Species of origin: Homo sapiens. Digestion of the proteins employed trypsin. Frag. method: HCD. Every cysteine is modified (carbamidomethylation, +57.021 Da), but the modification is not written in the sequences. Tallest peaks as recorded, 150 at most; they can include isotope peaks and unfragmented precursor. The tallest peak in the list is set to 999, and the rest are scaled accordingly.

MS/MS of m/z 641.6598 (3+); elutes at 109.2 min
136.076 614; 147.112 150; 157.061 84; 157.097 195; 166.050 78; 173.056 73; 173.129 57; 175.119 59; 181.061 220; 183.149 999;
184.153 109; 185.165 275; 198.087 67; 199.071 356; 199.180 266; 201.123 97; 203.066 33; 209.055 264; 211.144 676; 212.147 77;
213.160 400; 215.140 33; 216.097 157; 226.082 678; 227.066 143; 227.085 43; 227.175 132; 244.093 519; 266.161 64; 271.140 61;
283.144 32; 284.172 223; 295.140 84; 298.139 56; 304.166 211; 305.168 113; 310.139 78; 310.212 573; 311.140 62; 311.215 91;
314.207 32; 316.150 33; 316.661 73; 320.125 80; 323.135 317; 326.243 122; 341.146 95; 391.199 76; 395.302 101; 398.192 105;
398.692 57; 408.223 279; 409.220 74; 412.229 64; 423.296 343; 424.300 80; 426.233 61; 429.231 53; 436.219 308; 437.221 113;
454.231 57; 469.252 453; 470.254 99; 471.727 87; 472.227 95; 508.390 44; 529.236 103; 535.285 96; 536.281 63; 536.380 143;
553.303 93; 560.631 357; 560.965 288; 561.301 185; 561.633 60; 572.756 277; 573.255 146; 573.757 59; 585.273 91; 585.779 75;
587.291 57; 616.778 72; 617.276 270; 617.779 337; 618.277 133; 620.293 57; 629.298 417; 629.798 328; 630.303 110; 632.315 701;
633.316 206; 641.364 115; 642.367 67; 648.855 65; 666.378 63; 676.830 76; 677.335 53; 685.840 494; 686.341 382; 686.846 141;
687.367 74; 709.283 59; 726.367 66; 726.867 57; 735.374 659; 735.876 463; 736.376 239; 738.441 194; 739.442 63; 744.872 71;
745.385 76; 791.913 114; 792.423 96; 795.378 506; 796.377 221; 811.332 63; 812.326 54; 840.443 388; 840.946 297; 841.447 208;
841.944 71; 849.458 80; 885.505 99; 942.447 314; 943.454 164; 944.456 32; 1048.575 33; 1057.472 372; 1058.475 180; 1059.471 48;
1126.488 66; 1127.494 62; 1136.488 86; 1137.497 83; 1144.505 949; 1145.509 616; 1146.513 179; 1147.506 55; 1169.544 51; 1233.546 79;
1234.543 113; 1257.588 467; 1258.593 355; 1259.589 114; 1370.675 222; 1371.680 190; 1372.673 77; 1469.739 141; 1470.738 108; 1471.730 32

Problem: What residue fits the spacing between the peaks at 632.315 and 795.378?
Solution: The spacing of 163.063 matches tyrosine (Y), whose residue mass is 163.063.

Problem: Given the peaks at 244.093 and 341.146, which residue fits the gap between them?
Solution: Gap of 97.053 observed, consistent with residue mass 97.053 for proline (P).

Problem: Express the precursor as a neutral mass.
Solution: Using (m/z − 1.00728) × 3, the mass is 1921.958 Da.

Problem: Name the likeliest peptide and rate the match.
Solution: ENPIVLLSDFYYGQHK
Assignment confidence: almost certain, 99%

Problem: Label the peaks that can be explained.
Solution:
imm(Y): 136.08
y(1): 147.11
internal LS-28: 173.13
internal PI-28: 183.15
internal PI-28 iso1: 184.15
internal IV-28: 185.17
internal LL-28: 199.18
internal LS: 201.12
internal SD: 203.07
internal PI: 211.14
internal PI iso1: 212.15
internal IV: 213.16
a(2): 216.10
b(2)-18: 226.08
b(2)-17: 227.07
b(2)-18 iso1: 227.09
internal LL: 227.18
b(2): 244.09
y(2)-18: 266.16
internal FY-28: 283.14
y(2): 284.17
internal LSD-18: 298.14
internal PIV: 310.21
internal FY: 311.14
internal PIV iso1: 311.22
internal LLS: 314.21
internal LSD: 316.15
y(5)^2: 316.66
b(3)-18: 323.14
internal IVL: 326.24
b(3): 341.15
y(6)^2: 398.19
y(6)^2 iso1: 398.69
y(3): 412.23
internal PIVL: 423.30
internal PIVL iso1: 424.30
a(4): 426.23
internal LLSD: 429.23
b(4)-18: 436.22
b(4)-18 iso1: 437.22
b(4): 454.23
y(4): 469.25
y(4) iso1: 470.25
y(7)^2: 471.73
y(7)^2 iso1: 472.23
y(8)^2: 529.24
b(5)-18: 535.29
internal PIVLL: 536.38
b(5): 553.30
y(14)^3: 560.63
y(14)^3 iso1: 560.97
y(14)^3 iso2: 561.30
y(14)^3 iso3: 561.63
y(9)^2: 572.76
y(9)^2 iso1: 573.26
y(9)^2 iso2: 573.76
y(10)-18^2: 620.29
y(10)^2: 629.30
y(10)^2 iso1: 629.80
y(10)^2 iso2: 630.30
y(5): 632.32
y(5) iso1: 633.32
b(6): 666.38
y(11)-18^2: 676.83
y(11)-18^2 iso1: 677.34
y(11)^2: 685.84
y(11)^2 iso1: 686.34
y(11)^2 iso2: 686.85
y(12)-18^2: 726.37
y(12)-18^2 iso1: 726.87
y(12)^2: 735.37
y(12)^2 iso1: 735.88
y(12)^2 iso2: 736.38
y(13)^2: 791.91
y(6): 795.38
y(6) iso1: 796.38
y(14)^2: 840.44
y(14)^2 iso1: 840.95
y(14)^2 iso2: 841.45
y(14)^2 iso3: 841.94
y(7): 942.45
y(7) iso1: 943.45
y(7) iso2: 944.46
y(8): 1057.47
y(8) iso1: 1058.48
y(8) iso2: 1059.47
y(9)-18: 1126.49
y(9)-18 iso1: 1127.49
y(9): 1144.51
y(9) iso1: 1145.51
y(9) iso2: 1146.51
y(10): 1257.59
y(10) iso1: 1258.59
y(10) iso2: 1259.59
y(11): 1370.68
y(11) iso1: 1371.68
y(11) iso2: 1372.67
y(12): 1469.74
y(12) iso1: 1470.74
y(12) iso2: 1471.73